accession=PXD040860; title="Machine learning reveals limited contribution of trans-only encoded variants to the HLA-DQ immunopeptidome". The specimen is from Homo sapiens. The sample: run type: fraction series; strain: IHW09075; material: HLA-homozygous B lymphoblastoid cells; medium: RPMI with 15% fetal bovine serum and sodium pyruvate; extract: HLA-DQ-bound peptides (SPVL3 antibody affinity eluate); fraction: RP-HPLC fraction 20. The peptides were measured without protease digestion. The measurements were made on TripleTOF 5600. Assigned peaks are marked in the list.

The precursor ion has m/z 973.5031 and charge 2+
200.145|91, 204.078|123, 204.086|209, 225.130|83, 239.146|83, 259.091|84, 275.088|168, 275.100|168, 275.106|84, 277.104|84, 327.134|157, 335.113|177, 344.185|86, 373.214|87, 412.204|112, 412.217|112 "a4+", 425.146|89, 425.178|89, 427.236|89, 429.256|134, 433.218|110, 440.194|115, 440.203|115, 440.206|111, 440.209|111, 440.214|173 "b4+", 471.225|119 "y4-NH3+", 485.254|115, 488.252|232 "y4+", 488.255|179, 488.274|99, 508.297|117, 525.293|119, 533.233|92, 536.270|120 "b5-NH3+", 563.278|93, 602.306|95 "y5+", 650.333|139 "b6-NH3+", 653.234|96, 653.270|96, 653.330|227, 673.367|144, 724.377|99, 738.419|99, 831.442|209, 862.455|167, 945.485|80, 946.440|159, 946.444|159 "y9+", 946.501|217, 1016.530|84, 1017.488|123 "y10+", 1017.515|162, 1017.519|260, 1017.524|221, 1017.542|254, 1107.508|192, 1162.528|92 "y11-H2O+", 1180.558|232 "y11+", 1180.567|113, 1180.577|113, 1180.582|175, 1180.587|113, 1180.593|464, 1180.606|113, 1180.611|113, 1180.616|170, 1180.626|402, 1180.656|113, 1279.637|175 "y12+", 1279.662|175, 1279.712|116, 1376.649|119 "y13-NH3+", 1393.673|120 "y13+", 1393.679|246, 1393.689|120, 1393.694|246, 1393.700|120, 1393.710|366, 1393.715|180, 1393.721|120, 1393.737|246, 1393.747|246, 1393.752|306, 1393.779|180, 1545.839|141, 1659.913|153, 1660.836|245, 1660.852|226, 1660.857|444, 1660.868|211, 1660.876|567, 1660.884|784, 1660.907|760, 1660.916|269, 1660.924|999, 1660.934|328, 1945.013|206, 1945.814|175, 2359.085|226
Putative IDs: {"LPDNINVYATTAANPRES": "90%"}
PTMs: none; Formula: C83H132N24O30; Monoisotopic mass: 1944.9541 Da; Bond coverage: 8 of 17; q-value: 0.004; Source protein: Legumain (LGMN, Q99538); Protein's organism: Homo sapiens; Stretches of unproven order: L1-N4, T10-A13, P15-S18